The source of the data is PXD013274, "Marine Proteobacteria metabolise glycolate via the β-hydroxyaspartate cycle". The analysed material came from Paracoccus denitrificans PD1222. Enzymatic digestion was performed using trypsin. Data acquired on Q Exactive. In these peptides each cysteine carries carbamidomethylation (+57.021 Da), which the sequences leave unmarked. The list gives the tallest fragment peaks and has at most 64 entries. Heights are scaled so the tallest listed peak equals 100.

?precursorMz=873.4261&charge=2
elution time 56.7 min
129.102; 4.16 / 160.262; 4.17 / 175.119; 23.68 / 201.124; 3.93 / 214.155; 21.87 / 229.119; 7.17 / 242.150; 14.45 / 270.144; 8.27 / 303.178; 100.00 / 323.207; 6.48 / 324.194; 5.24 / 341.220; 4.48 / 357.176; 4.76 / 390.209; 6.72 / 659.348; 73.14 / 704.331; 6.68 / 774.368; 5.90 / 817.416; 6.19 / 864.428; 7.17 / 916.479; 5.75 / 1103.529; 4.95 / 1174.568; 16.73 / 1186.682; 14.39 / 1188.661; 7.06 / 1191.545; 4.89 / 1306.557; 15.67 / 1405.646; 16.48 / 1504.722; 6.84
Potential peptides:
  QIVVDCDVIQADGGTR: very strong
PTMs: only the fixed ones; Mass error: -2.1 ppm; Share of listed intensity explained: 37%; Cleavages seen: 9 of 15; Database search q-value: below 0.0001; Source protein: Ribonuclease PH (rph, A1AXY3); Order not shown by the fragments: Q1-I2, C6-D7, Q10-D12, G13-T15
Fragment assignments: 175.119 is y1, 214.155 is a2, 242.150 is b2, 323.207 is b3-18, 324.194 is b3-17, 341.220 is b3, 390.209 is y4, 704.331 is y7, 817.416 is y8, 864.428 is parent-18(2+), 916.479 is y9, 1191.545 is y11, 1306.557 is y12, 1405.646 is y13, 1504.722 is y14